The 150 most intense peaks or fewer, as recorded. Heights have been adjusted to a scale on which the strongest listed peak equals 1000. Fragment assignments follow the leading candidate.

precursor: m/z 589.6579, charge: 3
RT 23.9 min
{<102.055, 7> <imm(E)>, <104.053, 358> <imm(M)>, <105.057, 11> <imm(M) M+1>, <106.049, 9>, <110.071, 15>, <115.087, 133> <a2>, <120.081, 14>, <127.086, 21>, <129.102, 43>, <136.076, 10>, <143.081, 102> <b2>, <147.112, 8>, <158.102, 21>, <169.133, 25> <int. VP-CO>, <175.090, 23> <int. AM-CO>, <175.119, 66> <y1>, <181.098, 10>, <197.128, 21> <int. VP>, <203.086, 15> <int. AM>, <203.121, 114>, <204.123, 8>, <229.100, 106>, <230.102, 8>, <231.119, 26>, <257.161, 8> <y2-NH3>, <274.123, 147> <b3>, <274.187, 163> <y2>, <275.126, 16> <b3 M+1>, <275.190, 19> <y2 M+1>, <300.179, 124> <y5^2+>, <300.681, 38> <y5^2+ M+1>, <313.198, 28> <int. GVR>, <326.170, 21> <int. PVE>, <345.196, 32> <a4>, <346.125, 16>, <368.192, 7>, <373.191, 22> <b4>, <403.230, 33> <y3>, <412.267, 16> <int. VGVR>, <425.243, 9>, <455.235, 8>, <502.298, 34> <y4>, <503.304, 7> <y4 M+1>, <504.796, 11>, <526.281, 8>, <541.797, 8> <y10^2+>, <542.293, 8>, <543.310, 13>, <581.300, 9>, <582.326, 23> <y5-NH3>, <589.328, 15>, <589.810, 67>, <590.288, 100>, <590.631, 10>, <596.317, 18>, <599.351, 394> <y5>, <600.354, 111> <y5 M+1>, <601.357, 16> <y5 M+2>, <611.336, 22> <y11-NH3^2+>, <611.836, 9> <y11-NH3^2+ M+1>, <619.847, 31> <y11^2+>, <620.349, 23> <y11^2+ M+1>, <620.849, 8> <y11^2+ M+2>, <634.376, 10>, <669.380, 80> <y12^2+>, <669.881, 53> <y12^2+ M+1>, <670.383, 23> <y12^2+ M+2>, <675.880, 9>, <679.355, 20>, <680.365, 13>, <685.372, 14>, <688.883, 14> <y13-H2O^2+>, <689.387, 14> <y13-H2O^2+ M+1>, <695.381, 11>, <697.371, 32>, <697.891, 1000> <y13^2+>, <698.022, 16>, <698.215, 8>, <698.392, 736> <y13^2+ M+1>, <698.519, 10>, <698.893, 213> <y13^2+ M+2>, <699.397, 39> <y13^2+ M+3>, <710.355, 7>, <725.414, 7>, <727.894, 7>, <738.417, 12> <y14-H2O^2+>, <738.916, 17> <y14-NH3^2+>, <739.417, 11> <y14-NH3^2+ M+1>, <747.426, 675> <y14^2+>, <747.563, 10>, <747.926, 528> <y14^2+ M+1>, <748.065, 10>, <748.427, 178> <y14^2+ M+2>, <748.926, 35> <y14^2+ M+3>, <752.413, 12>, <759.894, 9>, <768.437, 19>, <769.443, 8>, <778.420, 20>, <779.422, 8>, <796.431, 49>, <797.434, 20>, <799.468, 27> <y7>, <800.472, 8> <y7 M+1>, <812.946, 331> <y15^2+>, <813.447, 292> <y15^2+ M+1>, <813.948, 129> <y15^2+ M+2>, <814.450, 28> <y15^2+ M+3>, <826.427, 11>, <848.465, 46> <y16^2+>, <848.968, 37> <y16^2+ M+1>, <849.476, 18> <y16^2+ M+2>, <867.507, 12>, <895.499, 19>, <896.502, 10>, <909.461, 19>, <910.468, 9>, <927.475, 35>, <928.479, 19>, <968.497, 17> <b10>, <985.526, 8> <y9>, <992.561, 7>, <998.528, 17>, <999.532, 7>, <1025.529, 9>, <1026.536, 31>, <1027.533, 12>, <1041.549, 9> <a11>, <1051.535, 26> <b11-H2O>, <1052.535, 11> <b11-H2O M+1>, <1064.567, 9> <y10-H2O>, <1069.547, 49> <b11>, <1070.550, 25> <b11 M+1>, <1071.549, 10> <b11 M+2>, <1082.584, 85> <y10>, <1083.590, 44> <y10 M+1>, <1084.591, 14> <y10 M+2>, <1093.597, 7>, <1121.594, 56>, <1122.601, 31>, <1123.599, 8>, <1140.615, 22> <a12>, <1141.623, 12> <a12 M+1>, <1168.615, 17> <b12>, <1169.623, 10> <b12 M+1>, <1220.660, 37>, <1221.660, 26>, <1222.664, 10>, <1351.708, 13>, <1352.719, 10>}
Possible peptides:
* AAMVGVRPGETVPVEVR [high]
PTMs: none
Theoretical neutral mass: 1765.9509 Da
Precursor error: +0.6 ppm
Backbone bonds with an ion: 15 of 16
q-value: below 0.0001
Source protein: PDZ/DHR/GLGF domain protein (Amuc_0175, B2ULX5)
Protein positions: 226-242
Taxon: Akkermansia muciniphila
Order not fixed by the main ion series: G9-E10

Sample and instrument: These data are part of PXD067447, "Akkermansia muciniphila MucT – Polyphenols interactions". The biological source of the sample is Akkermansia muciniphila ATCC BAA-835. Sample details: strain: MucT (ATCC BAA-835); material: cells; medium: basal medium; treatment: vehicle control; time: 21 h. Proteins were proteolysed with trypsin. The instrument in this experiment was Orbitrap Exploris 480; ions were fragmented by HCD.